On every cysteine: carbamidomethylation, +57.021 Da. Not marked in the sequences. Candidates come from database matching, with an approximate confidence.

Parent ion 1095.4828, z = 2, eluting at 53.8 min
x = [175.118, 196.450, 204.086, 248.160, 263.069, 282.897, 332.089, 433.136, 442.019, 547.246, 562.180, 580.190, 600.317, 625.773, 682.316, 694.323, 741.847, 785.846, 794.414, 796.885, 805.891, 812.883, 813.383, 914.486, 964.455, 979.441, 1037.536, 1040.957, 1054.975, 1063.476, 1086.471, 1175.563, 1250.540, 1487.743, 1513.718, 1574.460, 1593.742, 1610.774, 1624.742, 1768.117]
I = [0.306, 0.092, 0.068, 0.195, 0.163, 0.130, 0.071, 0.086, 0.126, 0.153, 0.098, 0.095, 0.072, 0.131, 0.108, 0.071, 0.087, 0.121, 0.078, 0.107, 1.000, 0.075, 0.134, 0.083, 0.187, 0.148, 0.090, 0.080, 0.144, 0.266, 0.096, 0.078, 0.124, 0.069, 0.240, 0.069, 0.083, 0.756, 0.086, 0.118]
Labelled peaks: y2+ +TK at 248.160 | y8+ at 1037.536 | y12+ at 1513.718 | y13+ +P at 1610.774 | y13++ at 805.891 | y16++ +STE at 964.455 | b2+ +M[Oxidation]D at 263.069 | b5+ +STE at 580.190 | y13-NH3+ at 1593.742 | y13-H2O++ at 796.885 | b3-H2O+ at 332.089 | b4-H2O+ at 433.136 | b5-H2O+ at 562.180 | p-CH4SO++ at 1063.476 | p-H2O++ at 1086.471
Proposed peptide: M[Oxidation]DSTEPPYSENRYNEITK, 90%
Chemical formula: C92H140N24O36S
Precursor error: -3.3 ppm
Matched intensity: 56%
Bonds covered: 5 of 17
Order not shown by the fragments: M1-D2, S3-E5, P7-E10, N11-I16, T17-K18

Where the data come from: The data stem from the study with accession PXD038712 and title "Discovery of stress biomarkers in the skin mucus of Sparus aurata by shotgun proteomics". The sample was sourced from Sparus aurata. Conditions of this sample: material: skin mucus; treatment: hypoxia. Digest: trypsin. Instrument used: Q Exactive.